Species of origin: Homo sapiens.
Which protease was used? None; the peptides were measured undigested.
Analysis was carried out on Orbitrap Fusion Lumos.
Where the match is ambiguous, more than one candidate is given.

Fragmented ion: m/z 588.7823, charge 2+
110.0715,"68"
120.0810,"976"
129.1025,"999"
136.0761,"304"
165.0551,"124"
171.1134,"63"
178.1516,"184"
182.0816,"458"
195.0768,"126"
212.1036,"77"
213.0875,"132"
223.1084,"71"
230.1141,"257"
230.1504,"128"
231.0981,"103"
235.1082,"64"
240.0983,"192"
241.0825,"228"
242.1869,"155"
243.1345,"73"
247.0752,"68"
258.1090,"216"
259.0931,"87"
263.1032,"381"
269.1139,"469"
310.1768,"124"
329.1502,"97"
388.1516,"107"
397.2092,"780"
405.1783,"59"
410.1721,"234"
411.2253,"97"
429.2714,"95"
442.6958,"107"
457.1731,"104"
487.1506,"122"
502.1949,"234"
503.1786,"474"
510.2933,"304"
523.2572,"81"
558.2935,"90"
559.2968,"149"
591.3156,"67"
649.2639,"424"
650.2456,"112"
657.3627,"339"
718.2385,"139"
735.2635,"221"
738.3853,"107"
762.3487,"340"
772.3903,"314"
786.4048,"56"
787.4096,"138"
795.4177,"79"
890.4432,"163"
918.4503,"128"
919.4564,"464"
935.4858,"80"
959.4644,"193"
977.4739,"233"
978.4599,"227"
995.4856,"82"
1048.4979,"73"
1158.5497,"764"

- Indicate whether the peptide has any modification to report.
  No reportable modification.

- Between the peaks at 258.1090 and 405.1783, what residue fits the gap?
  The peaks are 147.0693 apart, matching phenylalanine (F) with residue mass 147.0684.

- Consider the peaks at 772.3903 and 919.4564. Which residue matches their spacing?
  Measured gap 147.0661 versus residue mass 147.0684: a match to phenylalanine (F).

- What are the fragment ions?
  m/z 120.0810: imm(F)
m/z 397.2092: y3+
m/z 503.1786: b4-NH3+
m/z 269.1139: y2+
m/z 919.4564: y7+
m/z 182.0816: y1+
m/z 649.2639: b5-H2O+
m/z 263.1032: internal FD
m/z 762.3487: b6-H2O+
m/z 657.3627: y5+
m/z 772.3903: y6+
m/z 136.0761: imm(Y)
m/z 510.2933: y4+
m/z 230.1141: a2+
m/z 502.1949: b4-H2O+
m/z 410.1721: internal FDF
m/z 977.4739: b8-H2O+
m/z 241.0825: b2-NH3+
m/z 978.4599: b8-NH3+
m/z 258.1090: b2+
m/z 240.0983: b2-H2O+
m/z 890.4432: b7-H2O+
m/z 242.1869: internal IK
m/z 650.2456: b5-NH3+
m/z 388.1516: b3-NH3+
m/z 995.4856: b8+
m/z 523.2572: internal FDFI
m/z 1048.4979: y8+
m/z 235.1082: internal FD-CO
m/z 405.1783: b3+

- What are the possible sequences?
  1) QEFDFIKSY [99%]

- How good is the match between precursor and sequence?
  With a calculated m/z of 588.7822, the error comes to +0.1 ppm.

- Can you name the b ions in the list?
  b2, b3 and b8.

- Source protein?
  Transcription factor E2F8 (E2F8, A0AVK6), residues 216 to 224.

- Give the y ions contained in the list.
  y1, y2, y3, y4, y5, y6, y7 and y8.